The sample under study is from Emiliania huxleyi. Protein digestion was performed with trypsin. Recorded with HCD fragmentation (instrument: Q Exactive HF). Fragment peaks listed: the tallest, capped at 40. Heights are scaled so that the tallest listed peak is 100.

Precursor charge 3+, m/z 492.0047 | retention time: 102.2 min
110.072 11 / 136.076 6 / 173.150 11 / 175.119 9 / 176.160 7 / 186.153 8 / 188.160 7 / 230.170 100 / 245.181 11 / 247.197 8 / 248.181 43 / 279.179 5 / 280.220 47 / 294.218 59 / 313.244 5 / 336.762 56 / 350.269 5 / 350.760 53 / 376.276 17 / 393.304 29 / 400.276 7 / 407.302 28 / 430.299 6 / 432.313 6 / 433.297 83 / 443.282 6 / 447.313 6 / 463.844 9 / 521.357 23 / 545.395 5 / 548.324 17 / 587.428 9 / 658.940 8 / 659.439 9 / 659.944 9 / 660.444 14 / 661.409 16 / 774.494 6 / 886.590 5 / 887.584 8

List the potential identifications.
  [TMT6plex]-K[TMT6plex]LILDGK[TMT6plex] | 99%

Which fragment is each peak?
- 230.170: cleaved tag
- 294.218: b1^2
- 350.760: b2^2
- 376.276: y1
- 407.302: b3^2
- 433.297: y2
- 463.844: b4^2
- 521.357: b5^2
- 548.324: y3
- 587.428: b1
- 661.409: y4
- 774.494: y5
- 887.584: y6

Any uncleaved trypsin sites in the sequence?
The number of missed sites is 1: after K1.

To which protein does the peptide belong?
methionine synthase (EHUX00137_LOCUS31863, A0A7S3WRV9), residues 453 to 459; number of other genes with the same peptide: 1.

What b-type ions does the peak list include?
b1, b2, b3, b4 and b5.

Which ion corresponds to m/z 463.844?
The signal at m/z 463.844 corresponds to b4^2, namely the first 4 residues (KLIL), charge 2+.